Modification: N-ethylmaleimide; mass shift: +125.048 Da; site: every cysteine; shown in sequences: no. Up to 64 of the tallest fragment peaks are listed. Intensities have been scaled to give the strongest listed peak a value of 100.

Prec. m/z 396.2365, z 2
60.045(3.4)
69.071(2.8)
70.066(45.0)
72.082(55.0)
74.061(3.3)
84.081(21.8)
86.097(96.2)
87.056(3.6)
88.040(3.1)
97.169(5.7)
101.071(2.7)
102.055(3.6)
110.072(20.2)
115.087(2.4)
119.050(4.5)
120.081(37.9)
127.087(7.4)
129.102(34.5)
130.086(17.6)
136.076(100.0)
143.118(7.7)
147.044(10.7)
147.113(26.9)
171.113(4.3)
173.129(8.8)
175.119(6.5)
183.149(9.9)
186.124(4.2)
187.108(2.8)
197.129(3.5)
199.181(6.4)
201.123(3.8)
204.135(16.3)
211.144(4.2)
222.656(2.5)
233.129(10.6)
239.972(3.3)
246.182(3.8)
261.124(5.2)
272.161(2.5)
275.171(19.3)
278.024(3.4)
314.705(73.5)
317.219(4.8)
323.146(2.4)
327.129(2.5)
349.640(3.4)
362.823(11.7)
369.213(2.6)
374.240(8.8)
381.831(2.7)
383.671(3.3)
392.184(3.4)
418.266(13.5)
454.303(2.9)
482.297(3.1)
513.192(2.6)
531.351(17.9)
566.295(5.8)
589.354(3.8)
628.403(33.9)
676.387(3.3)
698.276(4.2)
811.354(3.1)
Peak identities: y(1) 147.113 | y(3) 317.219 | y(4) 418.266 | y(5) 531.351 | y(6) 628.403 | y(6)²⁺ 314.705 | b(2) 261.124 | y(1)-H2O 129.102 | y(1)-NH3 130.086 | y(4)-NH3²⁺ 201.123 | a(2) 233.129 | GL-CO internal 143.118 | GL internal 171.113 | PI-CO internal 183.149 | PI internal 211.144 | ITG internal 272.161 | PITG internal 369.213 | PITGL internal 482.297 | imm P 70.066 | imm T 74.061 | imm K-NH3 84.081 | imm L/I 86.097 | imm Y 136.076
Top candidate: YPITGLK - likely; alternatively YPITLGK - unlikely
These differ by one swap of neighbours.
Neutral mass: 790.458 Da
Likely interfering peptide: FCHANIVAGK/3 at m/z 395.53, with y(2) 204.135 | y(3) 275.171 | y(4) 374.240 | b(3) 513.192 | b(5) 698.276 | b(6) 811.354

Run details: Species sampled: Drosophila melanogaster. Sample details: strain: S2R+; material: cells; genotype: control knockdown (lacZ dsRNA). Proteins were digested with trypsin. Data were collected with HCD fragmentation on Q Exactive Plus.